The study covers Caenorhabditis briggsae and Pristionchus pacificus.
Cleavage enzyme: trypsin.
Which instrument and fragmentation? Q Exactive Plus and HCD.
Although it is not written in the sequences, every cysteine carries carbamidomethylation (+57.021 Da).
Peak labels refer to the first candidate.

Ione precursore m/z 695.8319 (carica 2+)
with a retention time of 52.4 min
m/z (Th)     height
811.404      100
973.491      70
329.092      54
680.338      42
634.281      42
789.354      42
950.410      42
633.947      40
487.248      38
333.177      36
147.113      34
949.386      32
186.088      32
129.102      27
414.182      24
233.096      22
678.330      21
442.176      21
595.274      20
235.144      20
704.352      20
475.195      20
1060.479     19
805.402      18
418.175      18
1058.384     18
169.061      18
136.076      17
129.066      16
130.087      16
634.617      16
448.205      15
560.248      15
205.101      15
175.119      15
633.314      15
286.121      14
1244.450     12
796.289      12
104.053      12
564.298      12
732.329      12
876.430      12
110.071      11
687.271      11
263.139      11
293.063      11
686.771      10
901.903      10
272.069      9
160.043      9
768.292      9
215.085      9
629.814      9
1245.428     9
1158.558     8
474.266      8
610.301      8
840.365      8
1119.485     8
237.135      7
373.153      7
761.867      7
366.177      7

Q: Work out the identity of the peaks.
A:
* 175.119 = y1+ +R
* 633.314 = y5+
* 704.352 = y6+ +A
* 805.402 = y7+ +T
* 876.430 = y8+ +A
* 973.491 = y9+ +P
* 487.248 = y9++
* 233.096 = b2+ +MT
* 418.175 = b4+ +AN
* 215.085 = b2-H2O+
* 286.121 = b3-H2O+
* 205.101 = a2+
* 104.053 = imm(M)

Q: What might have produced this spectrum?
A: MTANPATAACNLR (almost certain, 99%)